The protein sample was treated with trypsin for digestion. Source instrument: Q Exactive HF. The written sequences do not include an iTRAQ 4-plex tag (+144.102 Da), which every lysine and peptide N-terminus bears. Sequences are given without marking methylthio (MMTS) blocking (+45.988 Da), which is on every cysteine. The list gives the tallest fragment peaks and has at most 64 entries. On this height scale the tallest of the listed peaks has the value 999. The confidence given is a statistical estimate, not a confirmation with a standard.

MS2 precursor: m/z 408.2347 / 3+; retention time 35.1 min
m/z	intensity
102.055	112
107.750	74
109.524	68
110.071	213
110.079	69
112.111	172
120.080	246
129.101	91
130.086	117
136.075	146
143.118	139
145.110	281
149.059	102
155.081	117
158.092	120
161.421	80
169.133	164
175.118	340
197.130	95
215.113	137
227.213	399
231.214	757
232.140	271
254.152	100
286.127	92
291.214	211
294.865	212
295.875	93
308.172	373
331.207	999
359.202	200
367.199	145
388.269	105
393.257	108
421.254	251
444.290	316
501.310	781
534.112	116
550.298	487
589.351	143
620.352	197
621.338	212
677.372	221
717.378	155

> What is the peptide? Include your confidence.
YIEATGIVGR
Match confidence: 0.99

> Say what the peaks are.
102.055 E immonium, 136.075 Y immonium, 145.110 tag ion, 158.092 y1-NH3, 175.118 y1, 215.113 y2-NH3, 232.140 y2, 308.172 b1, 331.207 y3, 393.257 a2, 421.254 b2, 444.290 y4, 501.310 y5, 550.298 b3, 621.338 b4

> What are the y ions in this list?
y1, y2, y3, y4 and y5.